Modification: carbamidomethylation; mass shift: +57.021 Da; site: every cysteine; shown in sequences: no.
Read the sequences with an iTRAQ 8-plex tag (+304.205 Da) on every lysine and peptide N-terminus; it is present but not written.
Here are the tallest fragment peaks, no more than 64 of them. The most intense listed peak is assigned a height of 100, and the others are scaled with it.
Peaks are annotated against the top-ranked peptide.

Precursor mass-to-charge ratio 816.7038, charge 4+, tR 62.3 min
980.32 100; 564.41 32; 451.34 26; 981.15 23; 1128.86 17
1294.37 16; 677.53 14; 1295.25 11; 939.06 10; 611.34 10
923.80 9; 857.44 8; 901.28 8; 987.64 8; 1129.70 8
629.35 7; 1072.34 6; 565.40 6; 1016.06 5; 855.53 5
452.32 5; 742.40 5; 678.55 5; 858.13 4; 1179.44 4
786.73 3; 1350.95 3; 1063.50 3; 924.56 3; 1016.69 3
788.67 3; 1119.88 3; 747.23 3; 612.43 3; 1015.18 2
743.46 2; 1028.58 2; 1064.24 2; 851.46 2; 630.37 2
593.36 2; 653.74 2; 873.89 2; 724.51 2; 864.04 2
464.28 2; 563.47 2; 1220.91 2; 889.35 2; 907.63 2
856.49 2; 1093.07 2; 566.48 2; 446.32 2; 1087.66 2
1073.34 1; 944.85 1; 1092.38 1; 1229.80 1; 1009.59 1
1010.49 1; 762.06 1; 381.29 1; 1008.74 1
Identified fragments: y1 451.34; y2 564.41; y3 677.53; b13++ 923.80; b14++ 980.32; b15++ 1028.58; b16++ 1072.34; b17++ 1128.86; b18++ 1179.44; b20++ 1294.37; b21++ 1350.95; y1 isotope 452.32; y2 isotope 565.40; y3 isotope 678.55
Suggested sequence: IYTSIGEDYDERVLPSITTEILK
How sure: 99%
Modified residues: only the fixed ones | Intensity explained: 57% | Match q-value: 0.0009 | Precursor neutral mass: 3262.786 Da | Order not shown by the fragments: I1-V13, T19-E20

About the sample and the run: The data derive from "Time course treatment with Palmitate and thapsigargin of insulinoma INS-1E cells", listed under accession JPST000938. Organism: Rattus rattus. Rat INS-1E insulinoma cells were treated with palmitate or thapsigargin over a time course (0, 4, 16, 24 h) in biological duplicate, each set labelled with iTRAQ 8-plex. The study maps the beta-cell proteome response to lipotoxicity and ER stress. Sample details: material: INS-1E insulinoma cells; strain: INS-1E. Protein digestion was performed with trypsin. How were the spectra acquired? On LTQ Orbitrap Velos, using CID. Fragments were measured at unit resolution, so match them within 0.5 m/z.